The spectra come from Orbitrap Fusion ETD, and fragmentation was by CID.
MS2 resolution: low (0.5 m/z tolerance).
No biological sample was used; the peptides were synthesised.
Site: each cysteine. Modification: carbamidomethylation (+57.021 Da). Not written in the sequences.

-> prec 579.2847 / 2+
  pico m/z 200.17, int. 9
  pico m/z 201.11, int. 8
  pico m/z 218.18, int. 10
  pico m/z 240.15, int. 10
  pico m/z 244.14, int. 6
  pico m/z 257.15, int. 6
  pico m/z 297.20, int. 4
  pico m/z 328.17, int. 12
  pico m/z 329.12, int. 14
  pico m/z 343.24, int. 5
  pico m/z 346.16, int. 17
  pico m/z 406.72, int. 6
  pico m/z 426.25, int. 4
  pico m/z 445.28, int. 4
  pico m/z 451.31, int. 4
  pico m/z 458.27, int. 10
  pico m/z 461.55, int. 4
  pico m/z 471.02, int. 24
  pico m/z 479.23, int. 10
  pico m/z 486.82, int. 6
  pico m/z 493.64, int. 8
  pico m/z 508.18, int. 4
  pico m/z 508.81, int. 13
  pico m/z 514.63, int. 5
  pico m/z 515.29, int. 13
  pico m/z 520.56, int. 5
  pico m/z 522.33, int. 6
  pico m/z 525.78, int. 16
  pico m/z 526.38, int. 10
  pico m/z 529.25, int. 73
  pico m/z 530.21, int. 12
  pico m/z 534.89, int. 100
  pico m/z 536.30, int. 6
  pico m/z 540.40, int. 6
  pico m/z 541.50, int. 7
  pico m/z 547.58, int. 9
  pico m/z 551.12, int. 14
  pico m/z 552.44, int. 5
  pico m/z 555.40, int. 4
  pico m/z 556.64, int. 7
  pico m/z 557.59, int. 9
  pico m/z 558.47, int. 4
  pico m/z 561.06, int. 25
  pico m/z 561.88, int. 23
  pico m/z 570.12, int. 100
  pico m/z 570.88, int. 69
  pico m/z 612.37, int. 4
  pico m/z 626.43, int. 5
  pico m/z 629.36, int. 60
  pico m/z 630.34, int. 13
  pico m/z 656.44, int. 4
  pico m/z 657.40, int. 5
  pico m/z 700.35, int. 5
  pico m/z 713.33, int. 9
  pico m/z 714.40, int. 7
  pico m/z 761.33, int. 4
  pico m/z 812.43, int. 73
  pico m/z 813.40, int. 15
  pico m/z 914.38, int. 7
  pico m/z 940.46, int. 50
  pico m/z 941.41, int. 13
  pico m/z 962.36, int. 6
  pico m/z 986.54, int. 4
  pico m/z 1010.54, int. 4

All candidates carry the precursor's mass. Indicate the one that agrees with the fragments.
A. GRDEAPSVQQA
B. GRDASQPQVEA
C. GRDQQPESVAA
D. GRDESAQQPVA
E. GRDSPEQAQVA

Choose A, GRDEAPSVQQA. b and y ions that find a matching peak: 16 for A, 5 for B, 3 for C, 5 for D and 4 for E.

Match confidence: secure, 99%
Assignments:
ion	m/z
y2-18	200.17
y2	218.18
y3-18	328.17
b3 or y3-17	329.12
y3	346.16
y4	445.28
b4	458.27
y5-17	515.29
b5	529.25
b5 iso1	530.21
b10^2+	534.89
y10^2+	551.12
prec-18^2+	570.12
y6-17	612.37
b6	626.43
y6	629.36
y6 iso1	630.34
y7	700.35
b7	713.33
b8	812.43
b8 iso1	813.40
b9	940.46
b9 iso1	941.41